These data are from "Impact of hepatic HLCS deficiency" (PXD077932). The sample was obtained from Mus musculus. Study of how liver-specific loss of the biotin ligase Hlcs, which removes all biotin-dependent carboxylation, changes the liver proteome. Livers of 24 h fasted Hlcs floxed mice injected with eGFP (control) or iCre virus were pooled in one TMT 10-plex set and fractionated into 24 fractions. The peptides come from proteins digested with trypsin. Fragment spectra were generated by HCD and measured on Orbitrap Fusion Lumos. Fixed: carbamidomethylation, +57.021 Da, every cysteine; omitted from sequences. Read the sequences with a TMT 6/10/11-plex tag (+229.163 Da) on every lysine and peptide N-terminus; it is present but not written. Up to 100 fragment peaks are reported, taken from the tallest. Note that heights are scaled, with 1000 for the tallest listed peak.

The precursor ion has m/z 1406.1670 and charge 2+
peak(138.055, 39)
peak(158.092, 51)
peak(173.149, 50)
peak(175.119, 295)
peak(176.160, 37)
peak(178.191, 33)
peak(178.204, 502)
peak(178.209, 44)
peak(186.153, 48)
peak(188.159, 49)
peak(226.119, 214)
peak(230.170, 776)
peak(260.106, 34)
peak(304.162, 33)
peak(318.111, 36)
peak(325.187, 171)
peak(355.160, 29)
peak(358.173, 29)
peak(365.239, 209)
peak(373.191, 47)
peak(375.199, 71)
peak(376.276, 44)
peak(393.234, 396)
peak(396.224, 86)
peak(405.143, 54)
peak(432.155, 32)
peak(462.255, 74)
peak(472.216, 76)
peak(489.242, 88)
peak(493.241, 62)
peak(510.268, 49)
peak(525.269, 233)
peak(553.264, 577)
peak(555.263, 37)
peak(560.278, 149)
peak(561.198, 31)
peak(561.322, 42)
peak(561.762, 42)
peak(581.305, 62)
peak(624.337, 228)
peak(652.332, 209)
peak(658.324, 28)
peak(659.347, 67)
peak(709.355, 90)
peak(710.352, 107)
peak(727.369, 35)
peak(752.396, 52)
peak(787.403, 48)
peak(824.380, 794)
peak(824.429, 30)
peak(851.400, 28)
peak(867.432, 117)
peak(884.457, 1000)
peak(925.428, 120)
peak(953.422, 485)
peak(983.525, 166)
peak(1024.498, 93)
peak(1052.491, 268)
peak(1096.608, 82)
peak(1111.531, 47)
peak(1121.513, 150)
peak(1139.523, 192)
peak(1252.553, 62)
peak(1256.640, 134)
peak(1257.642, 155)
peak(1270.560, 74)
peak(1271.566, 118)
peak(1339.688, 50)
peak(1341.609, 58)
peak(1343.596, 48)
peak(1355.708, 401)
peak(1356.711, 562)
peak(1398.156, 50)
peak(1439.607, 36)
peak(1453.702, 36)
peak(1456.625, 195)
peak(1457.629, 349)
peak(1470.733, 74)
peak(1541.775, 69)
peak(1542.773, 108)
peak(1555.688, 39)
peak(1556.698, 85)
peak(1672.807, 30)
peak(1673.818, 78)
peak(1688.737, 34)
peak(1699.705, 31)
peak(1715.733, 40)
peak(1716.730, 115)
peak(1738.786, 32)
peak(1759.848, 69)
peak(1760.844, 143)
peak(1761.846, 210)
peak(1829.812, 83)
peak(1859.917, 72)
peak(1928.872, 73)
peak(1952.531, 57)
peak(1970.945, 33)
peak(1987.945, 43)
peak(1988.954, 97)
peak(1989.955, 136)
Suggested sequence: YCVGDEVSMADVCLVPQVANAER
Probability: 99%
Other contenders: none
Modified residues: only the fixed ones
Precursor mass error: -1.6 ppm
Intensity explained: 79%
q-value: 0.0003
Species: Mus musculus
Peaks accounted for: y1 at 175.119 | y2 at 304.162 | y3 at 375.199 | y4 at 489.242 | y5 at 560.278 | y6 at 659.347 | y7 at 787.403 | y8 at 884.457 | y9 at 983.525 | y10 at 1096.608 | y11 at 1256.640 | y12 at 1355.708 | y13 at 1470.733 | y14 at 1541.775 | y15 at 1672.807 | y16 at 1759.848 | y18 at 1987.945 | b1 at 393.234 | b2 at 553.264 | b3 at 652.332 | b4 at 709.355 | b5 at 824.380 | b6 at 953.422 | b7 at 1052.491 | b8 at 1139.523 | b9 at 1270.560 | b10 at 1341.609 | b11 at 1456.625 | b12 at 1555.688 | b13 at 1715.733 | y1-NH3 at 158.092 | y3-NH3 at 358.173 | y4-NH3 at 472.216 | y8-NH3 at 867.432 | y13-NH3 at 1453.702 | y18-NH3 at 1970.945 | b8-H2O at 1121.513 | b9-H2O at 1252.553 | a1 at 365.239 | a2 at 525.269 | a3 at 624.337 | a6 at 925.428 | a7 at 1024.498 | a8 at 1111.531 | int(PQ) at 226.119 | int(CV) at 260.106 | int(MAD) at 318.111 | int(VPQ) at 325.187 | int(VCL) at 373.191 | int(PQVA) at 396.224 | int(SMAD) at 405.143 | int(CVGD) at 432.155 | int(PQVAN) at 510.268 | int(PQVANA) at 581.305 | tag ion at 230.170 | y11+i at 1257.642 | y12+i at 1356.711 | y14+i at 1542.773 | y16+i at 1760.844 | y16+2i at 1761.846 | y18+i at 1988.954 | y18+2i at 1989.955